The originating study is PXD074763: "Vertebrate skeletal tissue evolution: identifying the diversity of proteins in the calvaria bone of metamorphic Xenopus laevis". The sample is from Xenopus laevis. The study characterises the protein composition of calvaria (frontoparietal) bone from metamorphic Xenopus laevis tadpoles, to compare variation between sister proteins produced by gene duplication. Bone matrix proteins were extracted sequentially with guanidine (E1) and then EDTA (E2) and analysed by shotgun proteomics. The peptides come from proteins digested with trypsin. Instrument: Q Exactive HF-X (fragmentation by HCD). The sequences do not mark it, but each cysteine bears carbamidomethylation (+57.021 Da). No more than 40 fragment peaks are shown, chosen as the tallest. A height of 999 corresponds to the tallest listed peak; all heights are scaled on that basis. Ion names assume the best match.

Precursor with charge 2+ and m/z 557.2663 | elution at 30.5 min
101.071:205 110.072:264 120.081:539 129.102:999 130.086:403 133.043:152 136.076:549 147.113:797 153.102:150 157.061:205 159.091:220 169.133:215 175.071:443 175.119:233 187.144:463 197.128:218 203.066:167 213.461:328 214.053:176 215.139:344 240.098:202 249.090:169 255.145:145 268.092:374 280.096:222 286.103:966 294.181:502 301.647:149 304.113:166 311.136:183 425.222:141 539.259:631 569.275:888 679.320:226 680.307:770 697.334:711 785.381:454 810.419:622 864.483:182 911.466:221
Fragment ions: 101.071: imm. Q, 120.081: imm. F, 129.102: y1-18, 130.086: y1-17, 147.113: y1, 175.071: a2, 187.144: int(TL-28), 197.128: int(TL-18), 203.066: b2, 215.139: int(TL), 286.103: b3-18, 294.181: y2, 304.113: b3, 425.222: y3, 569.275: y5, 679.320: y6-18, 680.307: y6-17, 697.334: y6, 810.419: y7, 911.466: y8
Possible sequences:
  DSTLQGSMFK: 0.99
Modified residues: none | Monoisotopic mass: 1112.5172 Da | Explained intensity: 65% | Bonds covered: 7 of 9 | Precursor neutral mass: 1112.518 Da | Residues whose order the peaks leave open: D1-S2, G6-S7